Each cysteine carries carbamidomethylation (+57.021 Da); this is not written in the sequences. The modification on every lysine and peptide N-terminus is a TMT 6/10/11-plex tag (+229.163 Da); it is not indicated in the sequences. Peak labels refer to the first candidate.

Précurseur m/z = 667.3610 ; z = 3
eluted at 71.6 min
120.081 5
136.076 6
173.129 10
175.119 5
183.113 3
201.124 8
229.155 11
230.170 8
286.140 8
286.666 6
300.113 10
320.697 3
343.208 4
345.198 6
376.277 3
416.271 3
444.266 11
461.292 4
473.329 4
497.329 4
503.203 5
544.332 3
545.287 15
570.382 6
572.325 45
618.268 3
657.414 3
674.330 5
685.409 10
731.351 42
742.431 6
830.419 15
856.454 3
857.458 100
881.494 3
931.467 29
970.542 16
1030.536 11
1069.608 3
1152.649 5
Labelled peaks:
229.155 y2 +PL
545.287 y4 +CR
674.330 y5 +E
731.351 y6 +G
830.419 y7 +V
931.467 y8 +T
1030.536 y9 +V
345.198 b1 +D
444.266 b2 +V
572.325 b3 +Q
685.409 b4 +I
742.431 b5 +G
857.458 b6 +D
970.542 b7 +I
1069.608 b8 +V
1152.649 b9-18
416.271 a2
544.332 a3
657.414 a4
173.129 int VT-28
183.113 int VT-18
201.124 int VT
286.140 int IGD
503.203 int GECR
230.170 whole tag
Candidate: DVQIGDIVTVGECRPL
Confidence: 0.99
Mods: only the fixed ones; Monoisotopic mass: 1999.0611 Da; Precursor error: +0.0 ppm; Intensity explained: 85%; Bonds covered: 13 of 15; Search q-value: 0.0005

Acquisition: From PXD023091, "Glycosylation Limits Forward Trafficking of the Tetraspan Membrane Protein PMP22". Taxon: Homo sapiens. The study asks how N-glycosylation and ER quality control factors limit plasma membrane trafficking of PMP22 and its Charcot-Marie-Tooth disease variants. Myc-tagged wild type, glycosylation-deficient N41Q and unstable L16P PMP22 were expressed in HEK293 cells and co-immunoprecipitated with anti-myc beads; interacting proteins were quantified by TMT 6-plex against mock (untagged) controls. Sample conditions: strain: HEK293; material: cell lysate; treatment: anti-myc co-immunoprecipitation (PMP22 bait); extract: anti-myc immunoprecipitate; method: TMT 6-plex, MudPIT LC-MS/MS. Digestion was done with trypsin. Ion dissociation was performed by HCD.